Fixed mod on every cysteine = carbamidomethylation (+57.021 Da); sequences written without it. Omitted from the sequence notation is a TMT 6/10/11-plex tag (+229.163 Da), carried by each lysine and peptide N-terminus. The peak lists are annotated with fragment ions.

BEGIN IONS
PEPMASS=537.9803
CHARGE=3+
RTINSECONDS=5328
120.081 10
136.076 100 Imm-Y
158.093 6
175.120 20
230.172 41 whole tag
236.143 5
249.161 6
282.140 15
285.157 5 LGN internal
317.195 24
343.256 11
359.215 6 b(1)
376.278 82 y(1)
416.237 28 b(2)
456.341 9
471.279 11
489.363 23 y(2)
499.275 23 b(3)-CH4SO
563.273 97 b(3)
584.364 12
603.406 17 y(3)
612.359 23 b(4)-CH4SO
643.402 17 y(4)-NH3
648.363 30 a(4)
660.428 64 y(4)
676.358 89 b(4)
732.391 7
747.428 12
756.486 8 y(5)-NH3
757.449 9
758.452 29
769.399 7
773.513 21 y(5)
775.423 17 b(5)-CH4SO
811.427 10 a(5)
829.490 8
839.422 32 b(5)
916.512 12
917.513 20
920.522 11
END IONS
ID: EGM(ox)LYLGNIK (confident, 99%)
Mods: oxidation on M3
Formula: C67[13C]8H124N14[15N]2O20S
Intensity explained: 75%
From protein: Uncharacterized protein (Dhaf_2778, B8FX83)
Taxon: Desulfitobacterium hafniense
Precursor neutral mass: 1610.919 Da
Stretches of unproven order: none

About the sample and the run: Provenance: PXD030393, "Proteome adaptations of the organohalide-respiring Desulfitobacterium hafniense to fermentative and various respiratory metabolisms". The sample was obtained from Desulfitobacterium hafniense DCB-2. Sample conditions: strain: DCB-2; material: cells; extract: OFF-Gel peptide fraction; fraction: 07. enzyme=trypsin. Spectra were acquired by HCD fragmentation; the instrument was Orbitrap Fusion Lumos.